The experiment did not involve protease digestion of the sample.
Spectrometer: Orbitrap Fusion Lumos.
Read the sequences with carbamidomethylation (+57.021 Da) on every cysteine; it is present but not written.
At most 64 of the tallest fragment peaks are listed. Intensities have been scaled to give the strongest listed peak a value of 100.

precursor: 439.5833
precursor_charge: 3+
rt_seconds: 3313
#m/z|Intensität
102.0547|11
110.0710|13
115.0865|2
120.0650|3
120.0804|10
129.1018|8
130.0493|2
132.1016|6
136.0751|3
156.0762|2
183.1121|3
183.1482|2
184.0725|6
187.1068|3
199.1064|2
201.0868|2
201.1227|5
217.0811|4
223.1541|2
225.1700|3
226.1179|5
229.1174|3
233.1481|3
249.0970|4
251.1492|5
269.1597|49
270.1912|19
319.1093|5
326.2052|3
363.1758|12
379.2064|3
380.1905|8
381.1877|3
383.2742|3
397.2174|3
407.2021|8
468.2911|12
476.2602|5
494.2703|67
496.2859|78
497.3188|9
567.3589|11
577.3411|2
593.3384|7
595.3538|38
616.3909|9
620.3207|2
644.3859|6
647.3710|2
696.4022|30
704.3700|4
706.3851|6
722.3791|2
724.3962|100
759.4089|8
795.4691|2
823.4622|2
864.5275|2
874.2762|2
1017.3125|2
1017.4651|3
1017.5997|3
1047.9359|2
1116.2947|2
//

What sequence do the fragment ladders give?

Neutral precursor mass: 1315.728 Da, from m/z 439.5833 at charge 3+.

y-ion ladder, read starting at the C-terminus, from H2O plus a proton (19.018):
y1 132.1016: +113.0838 = L/I
y2 269.1597: +137.0581 = H
y3 397.2174: +128.0577 = Q
y4 494.2703: +97.0529 = P
y5 593.3384: +99.0681 = V
y6 722.3791: +129.0407 = E
Remainder from the last y ion to MH+: 594.36 = residues not identified by this step

b fragments, read from the N-terminus, starting with one proton (1.007):
b2 270.1912: +269.1839 = a gap that could be L/I + R
b4 496.2859: +226.0947 = a gap that could be E + P
b5 595.3538: +99.0679 = V
b6 724.3962: +129.0424 = E
b7 823.4622: +99.0660 = V

From these steps alone: [gap 269.1839][gap 226.0947]VEVPQHL. Any L could be I.

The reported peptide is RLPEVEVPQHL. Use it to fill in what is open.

RL accounts for the 269.1839 gap (calc. 269.185).
PE accounts for the 226.0947 gap (calc. 226.095).
Whole peptide: calculated 1315.725 Da, measured 1315.728.

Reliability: 99%
Fragment annotation: 102.0547 is Imm-E, 110.0710 is Imm-H, 132.1016 is y1, 201.1227 is internal EV-CO, 226.1179 is internal PQ, 229.1174 is internal EV, 251.1492 is y2-H2O, 269.1597 is y2, 270.1912 is b2, 363.1758 is internal PQH, 379.2064 is y3-H2O, 380.1905 is y3-NH3, 397.2174 is y3, 468.2911 is a4, 476.2602 is y4-H2O, 494.2703 is y4, 496.2859 is b4, 567.3589 is a5, 577.3411 is b5-H2O, 593.3384 is y5, 595.3538 is b5, 696.4022 is a6, 704.3700 is y6-H2O, 706.3851 is b6-H2O, 722.3791 is y6, 724.3962 is b6, 795.4691 is a7, 823.4622 is b7